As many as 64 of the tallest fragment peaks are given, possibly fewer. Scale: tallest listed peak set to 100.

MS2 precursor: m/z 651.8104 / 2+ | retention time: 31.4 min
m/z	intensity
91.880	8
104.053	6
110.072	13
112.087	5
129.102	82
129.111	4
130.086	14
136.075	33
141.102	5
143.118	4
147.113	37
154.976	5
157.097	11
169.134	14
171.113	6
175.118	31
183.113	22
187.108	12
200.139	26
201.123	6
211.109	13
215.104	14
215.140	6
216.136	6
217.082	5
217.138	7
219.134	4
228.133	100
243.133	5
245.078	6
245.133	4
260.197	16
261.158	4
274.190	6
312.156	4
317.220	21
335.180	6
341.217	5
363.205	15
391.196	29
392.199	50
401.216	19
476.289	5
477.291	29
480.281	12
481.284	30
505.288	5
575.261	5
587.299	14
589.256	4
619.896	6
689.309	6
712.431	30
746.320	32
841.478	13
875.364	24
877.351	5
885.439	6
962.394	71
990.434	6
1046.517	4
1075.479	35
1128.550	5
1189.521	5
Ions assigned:
228.13 b2
962.39 y8
1075.48 y9
746.32 y6
175.12 y1
200.14 a2
875.36 y7
401.22 y3
211.11 b2-17
1189.52 y10
575.26 y4
341.22 b3
112.09 immonium R-17
Best hit: INISEGNC(pam)PER
Assignment confidence: probable, 90%
Modifications: propionamide on C8; Molecular formula: C52H87N17O20S; Theoretical neutral mass: 1301.6034 Da; Mass error: +2.2 ppm; Bond coverage: 8 of 10; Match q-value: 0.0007; Measured neutral mass: 1301.606 Da; Order taken from the database: G6-N7, P9-E10

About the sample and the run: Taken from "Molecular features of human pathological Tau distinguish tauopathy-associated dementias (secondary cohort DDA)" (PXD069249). The sample was sourced from Homo sapiens. Sample conditions: material: brain tissue, Brodmann area 39; extract: sarkosyl-insoluble fraction; clinical group: progressive supranuclear palsy. Digestion was done with trypsin. Fragmentation was carried out by HCD, with Q Exactive HF as the instrument.